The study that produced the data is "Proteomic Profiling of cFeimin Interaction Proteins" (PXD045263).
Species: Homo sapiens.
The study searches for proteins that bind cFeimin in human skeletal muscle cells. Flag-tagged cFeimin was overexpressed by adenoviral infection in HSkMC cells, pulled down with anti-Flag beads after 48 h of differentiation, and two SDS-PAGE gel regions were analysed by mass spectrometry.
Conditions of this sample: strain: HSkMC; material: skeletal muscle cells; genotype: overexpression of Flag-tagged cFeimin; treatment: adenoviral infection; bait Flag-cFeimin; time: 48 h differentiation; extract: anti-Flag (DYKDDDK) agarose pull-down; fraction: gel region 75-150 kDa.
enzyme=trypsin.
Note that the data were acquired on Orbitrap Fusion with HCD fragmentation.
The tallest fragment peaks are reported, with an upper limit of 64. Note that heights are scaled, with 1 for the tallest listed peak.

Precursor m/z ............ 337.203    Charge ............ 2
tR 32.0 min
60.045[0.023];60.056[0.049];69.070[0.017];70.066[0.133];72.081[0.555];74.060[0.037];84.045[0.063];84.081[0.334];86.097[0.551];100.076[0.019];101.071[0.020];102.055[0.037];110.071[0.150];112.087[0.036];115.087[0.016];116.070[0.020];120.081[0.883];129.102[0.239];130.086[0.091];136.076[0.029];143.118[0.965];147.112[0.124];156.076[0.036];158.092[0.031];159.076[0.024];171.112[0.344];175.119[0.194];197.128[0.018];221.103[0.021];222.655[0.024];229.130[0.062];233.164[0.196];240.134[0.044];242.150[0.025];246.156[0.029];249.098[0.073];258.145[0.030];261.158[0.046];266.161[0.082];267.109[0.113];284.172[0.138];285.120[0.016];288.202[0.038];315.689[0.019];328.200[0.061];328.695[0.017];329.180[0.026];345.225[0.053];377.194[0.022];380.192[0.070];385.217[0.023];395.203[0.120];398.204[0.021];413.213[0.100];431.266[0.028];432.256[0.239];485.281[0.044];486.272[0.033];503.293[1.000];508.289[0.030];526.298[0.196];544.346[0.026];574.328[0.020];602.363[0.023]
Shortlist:
  AVASVAR [firm, 99%]
Modifications: none | Elemental formula: C28H52N10O9 | Share of listed intensity explained: 47% | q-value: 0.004 | Protein's organism: Homo sapiens | Precursor neutral mass: 672.391 Da | Residues the ladder does not order: none
Peak assignments:
60.045[0.023] = Imm-S;60.056[0.049] = ?;69.070[0.017] = ?;70.066[0.133] = ?;72.081[0.555] = Imm-V;74.060[0.037] = ?;84.045[0.063] = ?;84.081[0.334] = ?;86.097[0.551] = ?;100.076[0.019] = ?;101.071[0.020] = ?;102.055[0.037] = ?;110.071[0.150] = ?;112.087[0.036] = Imm-R-NH3;115.087[0.016] = ?;116.070[0.020] = ?;120.081[0.883] = ?;129.102[0.239] = ?;130.086[0.091] = ?;136.076[0.029] = ?;143.118[0.965] = a2;147.112[0.124] = ?;156.076[0.036] = ?;158.092[0.031] = y1-NH3;159.076[0.024] = internal-AS;171.112[0.344] = b2;175.119[0.194] = y1;197.128[0.018] = ?;221.103[0.021] = ?;222.655[0.024] = ?;229.130[0.062] = y2-NH3;233.164[0.196] = ?;240.134[0.044] = internal-VAS-H2O;242.150[0.025] = b3;246.156[0.029] = y2;249.098[0.073] = ?;258.145[0.030] = internal-VAS;261.158[0.046] = ?;266.161[0.082] = ?;267.109[0.113] = ?;284.172[0.138] = ?;285.120[0.016] = ?;288.202[0.038] = ?;315.689[0.019] = ?;328.200[0.061] = p-H2O^2;328.695[0.017] = ?;329.180[0.026] = b4;345.225[0.053] = y3;377.194[0.022] = ?;380.192[0.070] = ?;385.217[0.023] = ?;395.203[0.120] = ?;398.204[0.021] = ?;413.213[0.100] = ?;431.266[0.028] = ?;432.256[0.239] = y4;485.281[0.044] = y5-H2O;486.272[0.033] = y5-NH3;503.293[1.000] = y5;508.289[0.030] = ?;526.298[0.196] = ?;544.346[0.026] = ?;574.328[0.020] = ?;602.363[0.023] = y6